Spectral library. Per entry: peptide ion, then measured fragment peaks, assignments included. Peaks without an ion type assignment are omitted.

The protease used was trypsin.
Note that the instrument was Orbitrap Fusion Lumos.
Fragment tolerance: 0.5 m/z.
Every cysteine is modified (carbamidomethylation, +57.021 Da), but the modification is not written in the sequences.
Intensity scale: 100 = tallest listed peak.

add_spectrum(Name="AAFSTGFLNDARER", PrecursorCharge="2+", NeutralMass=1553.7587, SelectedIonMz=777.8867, ions=[
    (175.1,19.9,"y1"),
    (531.3,62.7,"y4"),
    (539.4,21.1,"y9^2+"),
    (589.9,21.3,"y10^2+"),
    (633.5,36.4,"y11^2+"),
    (682.4,17.3,"b7"),
    (707.1,53.8,"y12^2+"),
    (733.7,25.7,"y13-H2O^2+"),
    (742.6,31.3,"y13^2+"),
    (743.4,46.3,"y6-NH3"),
    (760.4,48.8,"y6"),
    (769.1,100.0,"parent-H2O^2+"),
    (873.5,22.5,"y7"),
    (1003.6,25.1,"y8-NH3"),
    (1024.5,30.4,"b10"),
    (1077.7,28.5,"y9"),
    (1161.7,52.0,"y10-NH3"),
    (1178.7,20.2,"y10"),
    (1265.7,21.5,"y11"),
    (1352.8,29.4,"a13"),
    (1380.8,48.2,"b13")
])
Conf.: 99%

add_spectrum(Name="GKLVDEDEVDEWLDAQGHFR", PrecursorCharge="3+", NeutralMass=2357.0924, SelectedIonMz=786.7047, ions=[
    (516.3,32.3,"y4"),
    (627.3,27.1,"y5-NH3"),
    (644.3,27.4,"y5"),
    (678.5,26.5,"y11-H2O^2+"),
    (708.6,31.9,"b12^2+"),
    (715.5,41.7,"y6"),
    (757.5,46.3,"b7"),
    (830.3,100.0,"y7"),
    (943.5,50.3,"y8"),
    (1082.6,38.6,"b10-H2O"),
    (1129.7,37.9,"y9"),
    (1229.6,53.5,"b11"),
    (1258.8,25.7,"y10"),
    (1373.7,25.9,"y11"),
    (1415.7,28.3,"b12")
])
Conf.: 99%

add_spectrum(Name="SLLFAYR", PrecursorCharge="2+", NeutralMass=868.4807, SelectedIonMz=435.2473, ions=[
    (173.1,35.4,"a2"),
    (175.1,5.5,"y1"),
    (201.1,16.1,"b2"),
    (314.2,3.3,"b3"),
    (321.2,6.7,"y2-NH3"),
    (338.3,3.0,"y2"),
    (392.2,4.2,"y3-NH3"),
    (409.3,21.8,"y3"),
    (539.3,3.0,"y4-NH3"),
    (556.3,68.5,"y4"),
    (652.4,2.5,"y5-NH3"),
    (669.4,100.0,"y5")
])
Conf.: 99%